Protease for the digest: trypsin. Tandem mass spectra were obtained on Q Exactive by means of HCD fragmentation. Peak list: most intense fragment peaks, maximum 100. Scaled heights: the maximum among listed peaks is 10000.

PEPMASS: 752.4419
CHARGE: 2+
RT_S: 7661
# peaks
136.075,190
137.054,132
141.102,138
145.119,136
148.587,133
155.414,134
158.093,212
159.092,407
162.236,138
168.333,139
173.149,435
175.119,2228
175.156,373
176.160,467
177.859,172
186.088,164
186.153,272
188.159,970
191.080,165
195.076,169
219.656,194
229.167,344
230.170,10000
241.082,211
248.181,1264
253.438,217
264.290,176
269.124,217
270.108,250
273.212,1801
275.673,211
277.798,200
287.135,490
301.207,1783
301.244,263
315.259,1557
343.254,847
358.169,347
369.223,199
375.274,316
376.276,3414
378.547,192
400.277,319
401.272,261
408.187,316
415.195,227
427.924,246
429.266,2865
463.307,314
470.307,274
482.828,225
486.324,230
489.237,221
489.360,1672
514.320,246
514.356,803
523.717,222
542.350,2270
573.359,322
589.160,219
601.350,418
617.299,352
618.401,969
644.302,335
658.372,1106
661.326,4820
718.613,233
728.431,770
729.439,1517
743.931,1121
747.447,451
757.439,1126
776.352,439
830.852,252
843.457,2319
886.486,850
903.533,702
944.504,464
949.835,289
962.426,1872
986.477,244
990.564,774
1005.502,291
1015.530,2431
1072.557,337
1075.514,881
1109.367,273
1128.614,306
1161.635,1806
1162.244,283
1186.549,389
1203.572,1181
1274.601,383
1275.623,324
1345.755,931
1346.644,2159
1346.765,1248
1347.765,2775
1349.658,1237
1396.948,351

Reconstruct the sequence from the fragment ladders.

Converting the precursor at m/z 752.4419 (2+) to neutral mass gives 1502.869 Da.

y ions: C-terminus first, starting mass water plus a proton (19.018):
y1 376.276: +357.258 = K(+229.16)
y2 489.360: +113.084 = L/I
y3 618.401: +129.041 = E
y4 747.447: +129.046 = E
y ion 903.533: +156.086 = possibly R, or G + V (order not shown)
y ion 990.564: +87.031 = S
y ion 1161.635: +171.071 = possibly G + N (order not shown)
Mass difference, last y ion to MH+: 342.24 = L/I with the terminal +229.16

The b series is read from the N-terminus and starts from a proton (1.007):
b1 343.254: +342.247 = L/I with the terminal +229.16
b2 400.277: +57.023 = G
b3 514.320: +114.043 = N
b4 601.350: +87.030 = S
b5 658.372: +57.022 = G
b6 757.439: +99.067 = V
b7 886.486: +129.047 = E
b8 1015.530: +129.044 = E
b9 1128.614: +113.084 = L/I
How far from the last b ion to MH+ minus water? 357.25 = K(+229.16)

The matched peptide is [TMT6plex]-IGNSGVEEIK[TMT6plex], calculated mass 1502.871 Da. The masses do not tell L from I, so that choice is not read from the ladders.

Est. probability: 0.99
What each peak is: 230.170 is tag ion, 376.276 is y(1), 1015.530 is b(8), 1161.635 is y(9), 489.360 is y(2), 315.259 is a(1), 729.439 is y(4)-H2O, 757.439 is b(6), 743.931 is prec-NH3++, 658.372 is b(5), 618.401 is y(3), 886.486 is b(7), 343.254 is b(1), 990.564 is y(7), 903.533 is y(6), 747.447 is y(4), 601.350 is b(4), 358.169 is internal NSGV, 573.359 is a(4), 400.277 is b(2), 1128.614 is b(9), 514.320 is b(3), 486.324 is a(3)